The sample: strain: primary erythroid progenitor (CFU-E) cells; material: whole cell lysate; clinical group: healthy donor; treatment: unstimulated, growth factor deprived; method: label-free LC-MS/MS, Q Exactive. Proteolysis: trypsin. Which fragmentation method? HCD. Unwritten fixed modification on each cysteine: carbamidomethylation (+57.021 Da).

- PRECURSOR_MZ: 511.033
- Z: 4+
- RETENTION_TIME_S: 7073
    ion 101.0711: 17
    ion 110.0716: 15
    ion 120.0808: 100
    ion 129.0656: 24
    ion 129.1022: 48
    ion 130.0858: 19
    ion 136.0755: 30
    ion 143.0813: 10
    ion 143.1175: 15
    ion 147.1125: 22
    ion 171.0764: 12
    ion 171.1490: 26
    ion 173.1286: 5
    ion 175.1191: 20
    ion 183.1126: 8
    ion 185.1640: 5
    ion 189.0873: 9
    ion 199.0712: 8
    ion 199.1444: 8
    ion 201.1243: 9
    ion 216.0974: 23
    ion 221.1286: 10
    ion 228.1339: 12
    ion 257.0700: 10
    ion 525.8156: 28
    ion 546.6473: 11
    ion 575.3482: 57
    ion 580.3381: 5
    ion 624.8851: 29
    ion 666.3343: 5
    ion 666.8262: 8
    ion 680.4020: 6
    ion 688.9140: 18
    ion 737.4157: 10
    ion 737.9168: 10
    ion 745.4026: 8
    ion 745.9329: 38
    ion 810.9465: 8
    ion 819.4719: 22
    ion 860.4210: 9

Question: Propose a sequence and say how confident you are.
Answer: TNSTFNQVVLKRLFMSR
Reliability: confident, 99%

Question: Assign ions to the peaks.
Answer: y1 175.1191 | y8^2+ 525.8156 | y9^2+ 575.3482 | y10^2+ 624.8851 | y11^2+ 688.9140 | y12^2+ 745.9329 | y13^2+ 819.4719 | y13^3+ 546.6473 | y14^3+ 580.3381 | b2 216.0974 | y11-NH3^2+ 680.4020 | y12-NH3^2+ 737.4157 | y13-NH3^2+ 810.9465 | b2-NH3 199.0712 | ST-H2O internal 171.0764 | VV-CO internal 171.1490 | ST internal 189.0873 | VV internal 199.1444 | QV internal 228.1339 | imm. Q 101.0711 | imm. F 120.0808 | y12-NH3^2+ 13C 737.9168

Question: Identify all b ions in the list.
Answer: b2.